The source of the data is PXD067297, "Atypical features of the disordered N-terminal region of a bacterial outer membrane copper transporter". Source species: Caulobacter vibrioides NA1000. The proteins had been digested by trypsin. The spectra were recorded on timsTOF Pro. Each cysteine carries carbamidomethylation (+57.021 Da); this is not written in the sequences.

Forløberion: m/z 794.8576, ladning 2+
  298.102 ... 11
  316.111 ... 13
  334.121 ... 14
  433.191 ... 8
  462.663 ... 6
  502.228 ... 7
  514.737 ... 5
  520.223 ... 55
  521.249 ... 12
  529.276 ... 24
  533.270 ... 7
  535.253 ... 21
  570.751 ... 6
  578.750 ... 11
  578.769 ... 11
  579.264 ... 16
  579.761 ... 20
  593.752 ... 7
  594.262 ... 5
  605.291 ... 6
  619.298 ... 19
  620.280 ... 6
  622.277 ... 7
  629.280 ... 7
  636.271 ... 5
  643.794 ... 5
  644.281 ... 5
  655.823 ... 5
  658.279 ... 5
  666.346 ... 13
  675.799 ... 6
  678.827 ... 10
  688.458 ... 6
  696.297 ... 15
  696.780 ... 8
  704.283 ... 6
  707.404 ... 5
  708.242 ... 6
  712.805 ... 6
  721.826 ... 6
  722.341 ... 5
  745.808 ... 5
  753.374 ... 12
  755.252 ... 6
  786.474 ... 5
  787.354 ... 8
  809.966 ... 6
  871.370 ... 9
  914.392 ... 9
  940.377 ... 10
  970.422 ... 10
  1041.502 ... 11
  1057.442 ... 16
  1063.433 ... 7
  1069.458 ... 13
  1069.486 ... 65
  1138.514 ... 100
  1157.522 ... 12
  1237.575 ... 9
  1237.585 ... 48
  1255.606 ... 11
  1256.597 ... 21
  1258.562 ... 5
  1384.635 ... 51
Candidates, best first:
  VVQMAHSCGVSVEGE (confidence 99%)
Molecular formula: C64H105N19O24S2 | Calculated mass: 1587.7021 Da | Error: -0.9 ppm | Share of listed intensity explained: 56% | Protein: Fructose-1,6-bisphosphate aldolase (CCNA_03360, A0A0H3CBD8) | Residues: 128-142 | Species: Caulobacter vibrioides | Cleavage: one end was not made by the enzyme | Order not shown by the fragments: V1-A5, C8-G9, G14-E15
Ion assignments:
334.121: y3
433.191: y4
520.223: y5
619.298: y6
529.276: b5
666.346: b6
753.374: b7
970.422: b9
1069.486: b10
535.253: b10(2+)
578.769: b11(2+)
1255.606: b12
1384.635: b13
316.111: y3-H2O
1138.514: b11-H2O
1237.585: b12-H2O
712.805: b14-NH3(2+)
1041.502: a10